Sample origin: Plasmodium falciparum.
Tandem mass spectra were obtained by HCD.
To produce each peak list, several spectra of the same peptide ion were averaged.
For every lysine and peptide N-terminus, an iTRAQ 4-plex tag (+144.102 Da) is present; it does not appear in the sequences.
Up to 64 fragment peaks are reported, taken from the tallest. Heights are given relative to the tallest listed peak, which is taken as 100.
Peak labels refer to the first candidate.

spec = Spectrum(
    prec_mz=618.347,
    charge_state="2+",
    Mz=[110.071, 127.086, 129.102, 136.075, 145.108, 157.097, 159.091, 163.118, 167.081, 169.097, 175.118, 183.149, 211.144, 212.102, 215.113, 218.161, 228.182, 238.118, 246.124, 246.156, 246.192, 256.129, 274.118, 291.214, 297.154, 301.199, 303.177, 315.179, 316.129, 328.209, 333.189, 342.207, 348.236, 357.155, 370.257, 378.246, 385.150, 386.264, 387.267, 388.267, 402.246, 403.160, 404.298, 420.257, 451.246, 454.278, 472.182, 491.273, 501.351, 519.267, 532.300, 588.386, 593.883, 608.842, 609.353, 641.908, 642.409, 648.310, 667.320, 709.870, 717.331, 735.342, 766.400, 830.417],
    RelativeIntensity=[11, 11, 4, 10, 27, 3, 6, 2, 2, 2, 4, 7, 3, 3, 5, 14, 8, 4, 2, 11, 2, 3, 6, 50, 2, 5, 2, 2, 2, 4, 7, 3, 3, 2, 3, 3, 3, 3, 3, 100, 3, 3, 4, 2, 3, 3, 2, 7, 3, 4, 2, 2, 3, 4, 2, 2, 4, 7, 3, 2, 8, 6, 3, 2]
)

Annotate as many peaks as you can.
cleaved tag at 145.108, immonium W at 159.091, int(IP-CO) at 183.149, int(IP) at 211.144, a1 at 218.161, int(SW-CO) at 246.124, b1 at 246.156, int(SW) at 274.118, y1 at 291.214, b2-H2O at 315.179, int(WE) at 316.129, b2 at 333.189, y2-H2O at 370.257, int(SWE-H2O) at 385.150, y2 at 388.267, int(SWE) at 403.160, a3 at 491.273, y3 at 501.351, b3 at 519.267, y4 at 588.386, b4 at 648.310, b5-H2O at 717.331, b5 at 735.342, b6-H2O at 830.417

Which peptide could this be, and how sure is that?
TSWESIPK 99%

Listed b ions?
b1, b2, b3, b4 and b5.

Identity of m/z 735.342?
mz=735.342; ion=b5; description=the first 5 residues (TSWES), charge 1+

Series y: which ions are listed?
y1, y2, y3 and y4.